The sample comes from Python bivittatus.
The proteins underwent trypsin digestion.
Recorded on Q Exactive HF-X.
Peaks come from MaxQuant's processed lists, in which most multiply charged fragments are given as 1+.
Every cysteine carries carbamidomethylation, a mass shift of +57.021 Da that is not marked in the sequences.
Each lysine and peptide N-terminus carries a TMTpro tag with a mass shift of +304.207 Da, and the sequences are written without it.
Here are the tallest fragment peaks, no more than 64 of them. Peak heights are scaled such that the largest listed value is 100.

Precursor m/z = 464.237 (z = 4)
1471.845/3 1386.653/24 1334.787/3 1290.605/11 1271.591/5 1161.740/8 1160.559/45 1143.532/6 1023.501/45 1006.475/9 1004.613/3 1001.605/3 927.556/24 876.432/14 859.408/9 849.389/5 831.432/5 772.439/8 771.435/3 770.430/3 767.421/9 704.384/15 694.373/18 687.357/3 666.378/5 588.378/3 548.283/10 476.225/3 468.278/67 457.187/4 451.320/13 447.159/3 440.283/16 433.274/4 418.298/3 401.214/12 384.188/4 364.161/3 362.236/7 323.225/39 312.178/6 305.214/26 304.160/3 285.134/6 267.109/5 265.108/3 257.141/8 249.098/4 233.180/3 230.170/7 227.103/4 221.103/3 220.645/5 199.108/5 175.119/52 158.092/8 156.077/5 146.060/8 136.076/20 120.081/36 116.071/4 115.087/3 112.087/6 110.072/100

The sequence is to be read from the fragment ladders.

Converting the precursor at m/z 464.237 (4+) to neutral mass gives 1852.919 Da.

y series from the C-terminal end, starting value H2O + H+ (19.018):
y1 175.119: +156.101 = R
y2 304.160: +129.041 = E
y3 401.214: +97.054 = P
y4 548.283: +147.069 = F
y5 704.384: +156.101 = R
y7 876.432: +172.048 = a mass that would fit D + G
y8 1023.501: +147.069 = F
y9 1160.559: +137.058 = H
y11 1386.653: +226.094 = a mass that would fit E + P
Between the last y ion and the whole peptide (MH+): 467.27 = Y with the terminal +304.21

Series: b; read from: N-terminus; start: a proton (1.007):
b1 468.278: +467.271 = Y with the terminal +304.21
b3 694.373: +226.095 = a mass that would fit E + P
b4 831.432: +137.059 = H

Reading, N- to C-terminus: Y{226.095}HF{172.048}RFPER (unresolved stretches are given as masses).

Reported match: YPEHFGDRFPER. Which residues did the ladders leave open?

226.095 = PE (calculated 226.095)
172.048 = GD (calculated 172.048)
Peptide mass: 1852.918 Da (calculated).

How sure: 99%
Peak labels: 110.072 is immonium H; 112.087 is immonium R-NH3; 120.081 is immonium F; 136.076 is immonium Y; 158.092 is y1-NH3; 175.119 is y1; 199.108 is int PE-CO; 227.103 is int PE; 249.098 is int EH-H2O; 257.141 is int HF-CO; 267.109 is int EH; 285.134 is int HF; 304.160 is y2; 305.214 is tag ion; 364.161 is int PEH; 384.188 is y3-NH3; 401.214 is y3; 440.283 is a1; 468.278 is b1; 476.225 is int FGDR; 548.283 is y4; 666.378 is a3; 687.357 is y5-NH3; 694.373 is b3; 704.384 is y5; 831.432 is b4; 859.408 is y7-NH3; 876.432 is y7; 1006.475 is y8-NH3; 1023.501 is y8; 1143.532 is y9-NH3; 1160.559 is y9; 1271.591 is y10-H2O; 1386.653 is y11